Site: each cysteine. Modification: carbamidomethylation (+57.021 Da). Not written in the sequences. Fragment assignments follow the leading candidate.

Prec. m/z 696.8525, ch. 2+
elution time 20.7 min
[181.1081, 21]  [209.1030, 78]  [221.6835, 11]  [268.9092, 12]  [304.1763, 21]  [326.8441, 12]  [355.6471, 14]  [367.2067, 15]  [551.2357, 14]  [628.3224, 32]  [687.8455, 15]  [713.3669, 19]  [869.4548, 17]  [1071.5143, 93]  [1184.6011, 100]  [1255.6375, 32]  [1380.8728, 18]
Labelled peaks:
mz,ion
869.4548,y8
1071.5143,y10
1184.6011,y11
1255.6375,y12
628.3224,y12++
209.1030,b2
304.1763,b3-H2O
181.1081,a2
687.8455,precursor-H2O++
Leading candidate: HAISDTQAHAVSR, probability 0.90
Modified residues: none
Chemical formula: C57H93N21O20
Mass error: -0.1 ppm
Protein: HAUS augmin-like complex subunit 6 N-terminal domain-containing protein (CTHT_0035450, G0S6S7)
Protein positions: 284-296
Residues the ladder does not order: S4-D5, T6-R13

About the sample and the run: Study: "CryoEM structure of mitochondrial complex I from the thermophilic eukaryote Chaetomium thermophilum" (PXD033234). This one is from Thermochaetoides thermophila. The sample: material: purified mitochondrial complex I. The peptides result from digestion with trypsin. Instrument = Orbitrap Fusion Lumos; fragmentation = HCD.